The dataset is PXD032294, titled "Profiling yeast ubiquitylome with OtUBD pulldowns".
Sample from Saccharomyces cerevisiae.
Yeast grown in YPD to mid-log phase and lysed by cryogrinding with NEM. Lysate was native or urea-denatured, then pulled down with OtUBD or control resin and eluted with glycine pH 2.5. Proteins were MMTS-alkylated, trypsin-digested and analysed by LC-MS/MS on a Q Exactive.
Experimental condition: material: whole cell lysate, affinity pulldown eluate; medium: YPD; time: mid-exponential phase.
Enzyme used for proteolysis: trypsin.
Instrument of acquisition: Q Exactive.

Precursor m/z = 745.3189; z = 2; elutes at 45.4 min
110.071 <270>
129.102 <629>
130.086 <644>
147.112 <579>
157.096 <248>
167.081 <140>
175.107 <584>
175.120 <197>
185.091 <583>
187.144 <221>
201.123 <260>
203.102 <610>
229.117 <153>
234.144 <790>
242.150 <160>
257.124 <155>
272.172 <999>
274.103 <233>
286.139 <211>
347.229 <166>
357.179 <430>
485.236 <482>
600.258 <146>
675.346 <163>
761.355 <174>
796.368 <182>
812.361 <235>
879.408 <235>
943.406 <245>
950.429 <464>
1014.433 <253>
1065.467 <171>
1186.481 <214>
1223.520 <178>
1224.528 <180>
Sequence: TTTGDAM[Oxidation]GM[Oxidation]NMISK (50%); TTTGDAMGM[Oxidation]NM[Oxidation]ISK (25%); TTTGDAM[Oxidation]GMNM[Oxidation]ISK (25%)
Too few site-determining ions to place the modification firmly.
Neutral mass: 1488.623 Da
Peaks accounted for (best match):
- 147.112: y1
- 234.144: y2
- 347.229: y3
- 796.368: y7
- 943.406: y8
- 1014.433: y9
- 1186.481: y11
- 203.102: b2
- 129.102: y1-18
- 130.086: y1-17
- 675.346: y6-64
- 879.408: y8-64
- 1065.467: y10-64
- 185.091: b2-18
- 286.139: b3-18
- 175.107: a2
- 201.123: int. IS
- 274.103: int. TGD